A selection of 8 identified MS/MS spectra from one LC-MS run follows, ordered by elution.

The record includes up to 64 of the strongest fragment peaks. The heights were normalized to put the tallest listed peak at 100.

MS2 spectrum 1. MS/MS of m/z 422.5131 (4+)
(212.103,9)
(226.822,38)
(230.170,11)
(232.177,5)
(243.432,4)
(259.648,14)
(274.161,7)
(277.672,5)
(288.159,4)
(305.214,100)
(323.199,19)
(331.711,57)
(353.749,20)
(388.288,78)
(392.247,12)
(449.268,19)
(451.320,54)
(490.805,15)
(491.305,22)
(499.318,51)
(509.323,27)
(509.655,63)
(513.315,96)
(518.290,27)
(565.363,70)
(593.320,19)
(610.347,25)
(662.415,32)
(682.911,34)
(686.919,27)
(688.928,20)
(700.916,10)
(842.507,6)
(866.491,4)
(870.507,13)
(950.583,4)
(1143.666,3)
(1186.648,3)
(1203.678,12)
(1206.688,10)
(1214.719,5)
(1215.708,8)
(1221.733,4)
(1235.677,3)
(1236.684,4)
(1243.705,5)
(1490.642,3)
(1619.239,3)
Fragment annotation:
| m/z | ion |
|---|---|
| 451.32 | y1 |
| 565.36 | y2 |
| 662.42 | y3 |
| 331.71 | y3++ |
| 392.25 | b1 |
| 449.27 | b2 |
| 593.32 | b4 |
| 513.32 | b5++ |
| 323.20 | y3-NH3++ |
| 518.29 | b3-H2O |
| 610.35 | b7-NH3++ |
| 212.10 | int(PN) |
| 305.21 | cleaved tag |
Match: [TMTpro]-SGSGK[TMTpro]PNK[TMTpro]
How sure: secure
Lower-ranked matches: none
Share of listed intensity explained: 50%
Bonds covered: 6 of 7
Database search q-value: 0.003
Precursor neutral mass: 1686.023 Da
Stretches of unproven order: S3-G4

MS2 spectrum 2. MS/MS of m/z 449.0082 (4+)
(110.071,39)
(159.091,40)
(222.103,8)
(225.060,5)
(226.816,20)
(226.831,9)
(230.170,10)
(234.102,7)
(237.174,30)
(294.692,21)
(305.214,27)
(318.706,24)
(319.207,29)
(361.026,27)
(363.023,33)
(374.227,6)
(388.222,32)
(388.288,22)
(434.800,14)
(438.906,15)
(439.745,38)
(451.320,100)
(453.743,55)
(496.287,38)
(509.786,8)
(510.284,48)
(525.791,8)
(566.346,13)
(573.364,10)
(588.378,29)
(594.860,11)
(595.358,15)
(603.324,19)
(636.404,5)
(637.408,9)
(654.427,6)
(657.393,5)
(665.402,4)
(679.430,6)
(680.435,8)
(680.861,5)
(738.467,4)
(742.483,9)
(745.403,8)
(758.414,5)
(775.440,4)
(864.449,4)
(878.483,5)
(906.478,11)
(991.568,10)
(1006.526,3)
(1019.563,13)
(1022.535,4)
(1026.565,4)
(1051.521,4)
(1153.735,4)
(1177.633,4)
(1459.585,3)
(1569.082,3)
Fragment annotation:
| m/z | ion |
|---|---|
| 451.32 | y1 |
| 588.38 | y2 |
| 294.69 | y2++ |
| 775.44 | b4 |
| 388.22 | b4++ |
| 906.48 | b5 |
| 453.74 | b5++ |
| 1019.56 | b6 |
| 510.28 | b6++ |
| 603.32 | b7++ |
| 758.41 | b4-NH3 |
| 878.48 | a5 |
| 991.57 | a6 |
| 110.07 | imm H |
| 159.09 | imm W |
| 305.21 | cleaved tag |
Match: [TMTpro]-RAENMLWHK[TMTpro]
How sure: secure
Lower-ranked matches: none
Share of listed intensity explained: 48%
Bonds covered: 5 of 8
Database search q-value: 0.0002
Precursor neutral mass: 1792.004 Da
Stretches of unproven order: R1-N4

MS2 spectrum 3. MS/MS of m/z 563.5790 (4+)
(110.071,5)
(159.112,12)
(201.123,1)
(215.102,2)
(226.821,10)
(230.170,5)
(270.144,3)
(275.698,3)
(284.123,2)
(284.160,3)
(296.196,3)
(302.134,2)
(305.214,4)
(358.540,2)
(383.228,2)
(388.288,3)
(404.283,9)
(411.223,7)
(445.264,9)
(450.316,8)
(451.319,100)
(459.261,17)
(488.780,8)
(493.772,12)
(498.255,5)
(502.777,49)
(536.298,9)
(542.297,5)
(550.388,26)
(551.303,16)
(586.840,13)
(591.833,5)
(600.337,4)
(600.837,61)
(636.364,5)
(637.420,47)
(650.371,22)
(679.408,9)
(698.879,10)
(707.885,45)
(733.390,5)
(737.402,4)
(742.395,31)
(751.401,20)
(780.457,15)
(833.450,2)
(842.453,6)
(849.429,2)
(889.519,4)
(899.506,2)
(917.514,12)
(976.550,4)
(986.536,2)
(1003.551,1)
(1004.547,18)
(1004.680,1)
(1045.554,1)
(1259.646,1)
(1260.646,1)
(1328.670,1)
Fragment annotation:
| m/z | ion |
|---|---|
| 451.32 | y1 |
| 550.39 | y2 |
| 275.70 | y2++ |
| 637.42 | y3 |
| 404.28 | b1 |
| 679.41 | b3 |
| 780.46 | b4 |
| 917.51 | b5 |
| 459.26 | b5++ |
| 1004.55 | b6 |
| 502.78 | b6++ |
| 551.30 | b7++ |
| 600.84 | b8++ |
| 650.37 | b9++ |
| 707.89 | b10++ |
| 751.40 | b11++ |
| 899.51 | b5-H2O |
| 986.54 | b6-H2O |
| 493.77 | b6-H2O++ |
| 542.30 | b7-H2O++ |
| 591.83 | b8-H2O++ |
| 698.88 | b10-H2O++ |
| 742.40 | b11-H2O++ |
| 842.45 | b13-H2O++ |
| 889.52 | a5 |
| 976.55 | a6 |
| 201.12 | int(SI) |
| 215.10 | int(VD) |
| 284.12 | int(VDS-H2O) |
| 284.16 | int(SPV) |
| 296.20 | int(PVV) |
| 302.13 | int(VDS) |
| 383.23 | int(SPVV) |
| 411.22 | int(PVVD) |
| 498.26 | int(PVVDS) |
| 110.07 | imm H |
| 305.21 | cleaved tag |
Match: [TMTpro]-VFQTHSPVVDSISVK[TMTpro]
How sure: secure
Lower-ranked matches: none
Share of listed intensity explained: 84%
Bonds covered: 13 of 14
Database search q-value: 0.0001
Precursor neutral mass: 2250.287 Da
Stretches of unproven order: F2-Q3

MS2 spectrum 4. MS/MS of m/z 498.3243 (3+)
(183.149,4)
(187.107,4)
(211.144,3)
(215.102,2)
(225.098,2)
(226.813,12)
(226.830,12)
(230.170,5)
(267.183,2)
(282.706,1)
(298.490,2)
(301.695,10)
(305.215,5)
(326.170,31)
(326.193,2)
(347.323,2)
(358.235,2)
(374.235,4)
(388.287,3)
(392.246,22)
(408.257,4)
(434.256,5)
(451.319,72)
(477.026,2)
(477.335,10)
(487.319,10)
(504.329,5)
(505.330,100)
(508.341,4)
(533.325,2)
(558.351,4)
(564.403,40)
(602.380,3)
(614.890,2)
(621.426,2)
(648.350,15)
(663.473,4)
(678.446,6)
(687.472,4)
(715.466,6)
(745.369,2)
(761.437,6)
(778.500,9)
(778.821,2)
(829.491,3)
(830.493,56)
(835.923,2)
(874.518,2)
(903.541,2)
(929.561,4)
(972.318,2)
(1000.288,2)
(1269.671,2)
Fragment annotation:
| m/z | ion |
|---|---|
| 451.32 | y1 |
| 564.40 | y2 |
| 282.71 | y2++ |
| 663.47 | y3 |
| 778.50 | y4 |
| 392.25 | b1 |
| 505.33 | b2 |
| 602.38 | b3 |
| 715.47 | b4 |
| 830.49 | b5 |
| 929.56 | b6 |
| 487.32 | b2-H2O |
| 477.34 | a2 |
| 687.47 | a4 |
| 183.15 | int(LP-CO) |
| 187.11 | int(DV-CO) |
| 211.14 | int(LP) |
| 215.10 | int(DV) |
| 326.17 | int(PID) |
| 305.22 | cleaved tag |
Match: [TMTpro]-SLPIDVLK[TMTpro]
How sure: secure
Lower-ranked matches: none
Share of listed intensity explained: 75%
Bonds covered: 7 of 7
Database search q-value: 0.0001
Precursor neutral mass: 1491.951 Da
Stretches of unproven order: none
Another precursor seems to contribute: [TMTpro]-EVDLLLVSHGLGK[TMTpro], 4+, precursor 497.81. Ions: y2 508.34, b2 533.33, y3 621.43, b3 648.35, y4 678.45, b4 761.44, b5 874.52

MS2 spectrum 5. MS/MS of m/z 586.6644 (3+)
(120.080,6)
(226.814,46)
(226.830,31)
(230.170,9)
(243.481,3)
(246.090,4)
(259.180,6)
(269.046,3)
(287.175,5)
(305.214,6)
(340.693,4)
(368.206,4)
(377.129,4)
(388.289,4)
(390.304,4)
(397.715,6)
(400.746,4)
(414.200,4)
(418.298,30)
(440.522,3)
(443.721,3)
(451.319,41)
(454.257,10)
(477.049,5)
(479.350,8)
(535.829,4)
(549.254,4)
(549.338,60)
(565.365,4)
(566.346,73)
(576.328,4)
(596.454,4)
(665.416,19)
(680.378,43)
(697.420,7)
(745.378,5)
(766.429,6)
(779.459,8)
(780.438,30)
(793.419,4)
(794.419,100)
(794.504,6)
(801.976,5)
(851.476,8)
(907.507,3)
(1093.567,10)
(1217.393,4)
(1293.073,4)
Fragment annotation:
| m/z | ion |
|---|---|
| 451.32 | y1 |
| 566.35 | y2 |
| 665.42 | y3 |
| 780.44 | y4 |
| 851.48 | y5 |
| 418.30 | b1 |
| 549.34 | b2 |
| 680.38 | b3 |
| 794.42 | b4 |
| 907.51 | b5 |
| 1093.57 | b7 |
| 390.30 | a1 |
| 766.43 | a4 |
| 246.09 | int(MN) |
| 377.13 | int(MMN) |
| 414.20 | int(NLAD) |
| 305.21 | cleaved tag |
Match: [TMTpro]-LMMNLADVDK[TMTpro]
How sure: secure
Lower-ranked matches: none
Share of listed intensity explained: 67%
Bonds covered: 9 of 9
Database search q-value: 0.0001
Precursor neutral mass: 1756.971 Da
Stretches of unproven order: none

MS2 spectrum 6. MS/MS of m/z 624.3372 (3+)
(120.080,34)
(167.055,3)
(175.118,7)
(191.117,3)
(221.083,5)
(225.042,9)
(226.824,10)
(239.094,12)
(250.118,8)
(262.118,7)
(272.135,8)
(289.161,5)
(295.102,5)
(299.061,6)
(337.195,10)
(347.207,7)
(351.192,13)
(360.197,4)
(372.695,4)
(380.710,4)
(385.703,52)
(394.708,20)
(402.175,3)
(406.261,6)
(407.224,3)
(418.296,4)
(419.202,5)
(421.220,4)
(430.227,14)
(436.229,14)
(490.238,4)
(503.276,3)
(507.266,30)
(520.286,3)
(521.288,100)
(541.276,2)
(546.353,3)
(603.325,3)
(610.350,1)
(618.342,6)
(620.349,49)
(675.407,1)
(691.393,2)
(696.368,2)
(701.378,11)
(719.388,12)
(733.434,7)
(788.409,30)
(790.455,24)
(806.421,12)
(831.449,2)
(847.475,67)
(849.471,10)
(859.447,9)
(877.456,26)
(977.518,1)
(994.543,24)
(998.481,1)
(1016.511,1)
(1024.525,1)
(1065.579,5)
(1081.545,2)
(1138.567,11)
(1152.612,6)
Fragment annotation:
| m/z | ion |
|---|---|
| 175.12 | y1 |
| 289.16 | y2 |
| 436.23 | y3 |
| 507.27 | y4 |
| 620.35 | y5 |
| 733.43 | y6 |
| 790.46 | y7 |
| 847.48 | y8 |
| 994.54 | y9 |
| 1065.58 | y10 |
| 1152.61 | y11 |
| 406.26 | b1 |
| 521.29 | b2 |
| 618.34 | b3 |
| 719.39 | b4 |
| 806.42 | b5 |
| 877.46 | b6 |
| 1024.53 | b7 |
| 1081.55 | b8 |
| 1138.57 | b9 |
| 272.14 | y2-NH3 |
| 419.20 | y3-NH3 |
| 490.24 | y4-NH3 |
| 603.33 | y5-NH3 |
| 977.52 | y9-NH3 |
| 503.28 | b2-H2O |
| 701.38 | b4-H2O |
| 788.41 | b5-H2O |
| 859.45 | b6-H2O |
| 691.39 | a4 |
| 262.12 | int(FN) |
| 120.08 | imm F |
Match: [TMTpro]-TDPTSAFGGIIAFNR
How sure: secure
Lower-ranked matches: none
Share of listed intensity explained: 70%
Bonds covered: 14 of 14
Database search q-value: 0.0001
Precursor neutral mass: 1869.990 Da
Stretches of unproven order: none

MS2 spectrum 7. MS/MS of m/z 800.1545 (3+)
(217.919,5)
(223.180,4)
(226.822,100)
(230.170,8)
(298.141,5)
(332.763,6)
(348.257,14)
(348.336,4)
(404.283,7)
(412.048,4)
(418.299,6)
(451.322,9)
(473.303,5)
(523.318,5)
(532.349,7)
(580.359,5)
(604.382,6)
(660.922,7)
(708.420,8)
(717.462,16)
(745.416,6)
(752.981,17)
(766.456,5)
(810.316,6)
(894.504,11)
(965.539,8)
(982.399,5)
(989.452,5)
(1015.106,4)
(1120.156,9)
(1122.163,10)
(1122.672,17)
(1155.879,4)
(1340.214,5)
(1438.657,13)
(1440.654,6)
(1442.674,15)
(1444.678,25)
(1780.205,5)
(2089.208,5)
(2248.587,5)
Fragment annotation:
| m/z | ion |
|---|---|
| 451.32 | y1 |
| 580.36 | y2 |
| 708.42 | y3 |
| 894.50 | y4 |
| 965.54 | y5 |
| 404.28 | b1 |
| 604.38 | b5++ |
| 660.92 | b6++ |
| 717.46 | b7++ |
| 752.98 | b8++ |
Match: [TMTpro]-VLEK[TMTpro]ELLAWQEK[TMTpro]
How sure: secure
Lower-ranked matches: none
Share of listed intensity explained: 22%
Bonds covered: 8 of 11
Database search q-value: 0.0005
Precursor neutral mass: 2397.442 Da
Stretches of unproven order: L2-E5

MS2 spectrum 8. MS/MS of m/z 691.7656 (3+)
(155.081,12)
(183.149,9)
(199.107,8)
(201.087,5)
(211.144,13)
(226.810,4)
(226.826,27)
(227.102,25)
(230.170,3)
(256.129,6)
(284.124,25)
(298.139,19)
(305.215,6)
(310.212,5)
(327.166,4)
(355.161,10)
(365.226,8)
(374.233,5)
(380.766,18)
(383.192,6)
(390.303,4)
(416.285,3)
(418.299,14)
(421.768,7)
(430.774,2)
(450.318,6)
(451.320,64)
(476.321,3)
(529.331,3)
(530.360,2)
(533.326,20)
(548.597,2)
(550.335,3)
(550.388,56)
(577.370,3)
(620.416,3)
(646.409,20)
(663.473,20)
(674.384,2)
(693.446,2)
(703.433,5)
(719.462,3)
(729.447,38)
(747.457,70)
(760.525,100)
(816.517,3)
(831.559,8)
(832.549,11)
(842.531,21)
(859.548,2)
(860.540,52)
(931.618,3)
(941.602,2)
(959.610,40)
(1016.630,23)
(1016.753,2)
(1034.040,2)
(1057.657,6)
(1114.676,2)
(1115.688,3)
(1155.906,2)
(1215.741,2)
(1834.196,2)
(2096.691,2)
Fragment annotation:
| m/z | ion |
|---|---|
| 451.32 | y1 |
| 550.39 | y2 |
| 663.47 | y3 |
| 760.53 | y4 |
| 380.77 | y4++ |
| 831.56 | y5 |
| 416.29 | y5++ |
| 1057.66 | y7 |
| 529.33 | y7++ |
| 1114.68 | y8 |
| 418.30 | b1 |
| 533.33 | b2 |
| 646.41 | b3 |
| 747.46 | b4 |
| 860.54 | b5 |
| 959.61 | b6 |
| 1016.63 | b7 |
| 729.45 | b4-H2O |
| 842.53 | b5-H2O |
| 941.60 | b6-H2O |
| 390.30 | a1 |
| 719.46 | a4 |
| 832.55 | a5 |
| 931.62 | a6 |
| 155.08 | int(GP) |
| 183.15 | int(PL-CO) |
| 199.11 | int(PE-CO) |
| 201.09 | int(EA) |
| 211.14 | int(PL) |
| 227.10 | int(PE) |
| 284.12 | int(GPE) |
| 298.14 | int(PEA) |
| 310.21 | int(PLV) |
| 355.16 | int(GPEA) |
| 383.19 | int(VGPE) |
| 305.22 | cleaved tag |
| 1115.69 | y8 iso1 |
Match: [TMTpro]-IDLTIVGPEAPLVK[TMTpro]
How sure: secure
Lower-ranked matches: none
Share of listed intensity explained: 87%
Bonds covered: 12 of 13
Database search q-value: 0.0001
Precursor neutral mass: 2072.275 Da
Stretches of unproven order: P8-E9

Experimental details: The protein sample was treated with trypsin for digestion. Spectrometer: Orbitrap Fusion Lumos.